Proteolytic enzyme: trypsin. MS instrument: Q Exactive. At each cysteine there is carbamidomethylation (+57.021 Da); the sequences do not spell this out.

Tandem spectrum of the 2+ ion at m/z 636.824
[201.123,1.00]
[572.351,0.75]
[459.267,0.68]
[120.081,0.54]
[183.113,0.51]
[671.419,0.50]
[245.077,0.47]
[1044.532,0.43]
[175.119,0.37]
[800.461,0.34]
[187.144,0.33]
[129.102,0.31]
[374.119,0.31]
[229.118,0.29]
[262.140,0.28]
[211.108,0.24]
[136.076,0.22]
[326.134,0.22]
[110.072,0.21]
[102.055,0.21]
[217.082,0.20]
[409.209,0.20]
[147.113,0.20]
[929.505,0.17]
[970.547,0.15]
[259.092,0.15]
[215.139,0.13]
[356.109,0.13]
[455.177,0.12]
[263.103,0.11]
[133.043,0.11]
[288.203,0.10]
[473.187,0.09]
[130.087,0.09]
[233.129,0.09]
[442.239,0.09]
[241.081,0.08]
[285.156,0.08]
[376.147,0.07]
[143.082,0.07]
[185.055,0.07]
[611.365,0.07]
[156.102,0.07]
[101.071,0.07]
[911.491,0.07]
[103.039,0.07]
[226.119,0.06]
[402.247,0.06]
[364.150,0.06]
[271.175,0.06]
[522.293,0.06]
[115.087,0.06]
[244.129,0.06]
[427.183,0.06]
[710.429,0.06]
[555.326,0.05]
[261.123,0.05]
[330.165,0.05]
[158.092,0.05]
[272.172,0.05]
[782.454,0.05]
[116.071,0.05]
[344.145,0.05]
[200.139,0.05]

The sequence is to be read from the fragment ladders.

The precursor at m/z 636.824 with charge 2+ has a neutral mass of 1271.633 Da.

y series, reading in from the C-terminus, initial value water plus a proton (19.018):
y1 175.119: +156.101 = R
y2 288.203: +113.084 = L/I
y3 402.247: +114.044 = N
y4 459.267: +57.020 = G
y5 572.351: +113.084 = L/I
y6 671.419: +99.068 = V
y7 800.461: +129.042 = E
y8 929.505: +129.044 = E
y9 1044.532: +115.027 = D
From the last y ion up to MH+: 228.11 = maybe D + L/I, or E + V, or M + P; order not shown

b series (read from the N-terminus; start 1.007, a proton):
b2 229.118: +228.111 = maybe D + L/I, or E + V, or M + P; order not shown
b3 344.145: +115.027 = D
b4 473.187: +129.042 = E

Partial sequence: <228.111>DEEVLGNLR. Leu and Ile weigh the same, so both are written L.

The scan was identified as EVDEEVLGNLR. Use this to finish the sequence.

- EV: calculated 228.111, observed 228.111
Peptide mass: 1271.636 Da (calculated).

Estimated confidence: 99%
Ion assignments: 201.12 -> a2, 572.35 -> y5, 459.27 -> y4, 671.42 -> y6, 245.08 -> DE internal, 1044.53 -> y9, 175.12 -> y1, 800.46 -> y7, 374.12 -> DEE internal, 229.12 -> b2, 211.11 -> b2-H2O, 326.13 -> b3-H2O, 102.06 -> a1, 217.08 -> DE-CO internal, 929.51 -> y8, 259.09 -> EE internal, 356.11 -> DEE-H2O internal, 455.18 -> b4-H2O, 288.20 -> y2, 473.19 -> b4, 442.24 -> y4-NH3, 241.08 -> EE-H2O internal, 285.16 -> LGN internal, 911.49 -> y8-H2O, 402.25 -> y3, 271.18 -> y2-NH3, 555.33 -> y5-NH3, 158.09 -> y1-NH3, 782.45 -> y7-H2O, 344.15 -> b3